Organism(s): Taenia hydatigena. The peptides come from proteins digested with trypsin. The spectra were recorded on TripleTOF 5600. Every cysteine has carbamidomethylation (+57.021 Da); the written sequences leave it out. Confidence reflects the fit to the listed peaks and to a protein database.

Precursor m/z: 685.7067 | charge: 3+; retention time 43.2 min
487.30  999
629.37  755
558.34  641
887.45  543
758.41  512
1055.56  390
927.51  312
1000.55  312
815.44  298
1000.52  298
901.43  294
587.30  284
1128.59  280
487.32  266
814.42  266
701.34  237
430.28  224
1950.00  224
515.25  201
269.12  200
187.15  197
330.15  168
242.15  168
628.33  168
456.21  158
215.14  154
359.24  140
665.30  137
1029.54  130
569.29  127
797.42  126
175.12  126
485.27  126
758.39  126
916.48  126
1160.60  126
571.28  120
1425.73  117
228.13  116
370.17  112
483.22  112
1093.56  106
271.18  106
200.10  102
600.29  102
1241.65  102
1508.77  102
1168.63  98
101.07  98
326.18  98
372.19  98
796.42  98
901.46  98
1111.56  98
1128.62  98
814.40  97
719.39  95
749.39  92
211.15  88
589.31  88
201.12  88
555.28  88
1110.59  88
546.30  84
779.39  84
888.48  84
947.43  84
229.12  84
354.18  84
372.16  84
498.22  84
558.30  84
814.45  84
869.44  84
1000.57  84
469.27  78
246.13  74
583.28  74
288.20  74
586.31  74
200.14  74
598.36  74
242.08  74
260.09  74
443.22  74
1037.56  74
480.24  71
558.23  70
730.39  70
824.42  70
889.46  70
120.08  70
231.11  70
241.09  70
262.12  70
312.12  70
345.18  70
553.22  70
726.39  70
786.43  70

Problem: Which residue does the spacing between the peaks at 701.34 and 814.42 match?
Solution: Between the peaks lies a gap of 113.08, matching leucine or isoleucine (L/I), for which the residue mass is 113.08.

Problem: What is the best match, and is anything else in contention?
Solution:
1. TLDSGINIIQLEEAAGAAIR	99%

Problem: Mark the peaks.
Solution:
175.12  y1 +R
288.20  y2 +I
359.24  y3 +A
430.28  y4 +A
487.30  y5 +G
558.34  y6 +A
629.37  y7 +A
758.41  y8 +E
887.45  y9 +E
1000.55  y10 +L
1128.59  y11 +Q
215.14  b2 +TL
587.30  b6
701.34  b7 +N
814.42  b8 +I
927.51  b9 +I
1055.56  b10 +Q
1168.63  b11 +L
271.18  y2-NH3
869.44  y9-H2O
1110.59  y11-H2O
1111.56  y11-NH3
726.39  y14-NH3++
456.21  b5-H2O
569.29  b6-H2O
796.42  b8-H2O
1037.56  b10-H2O
187.15  a2
786.43  a8
200.10  int AAG
200.14  int IN-CO
228.13  int IN
229.12  int LD
242.08  int DSG-H2O
242.15  int IQ
260.09  int DSG
372.19  int SGIN
469.27  int NIIQ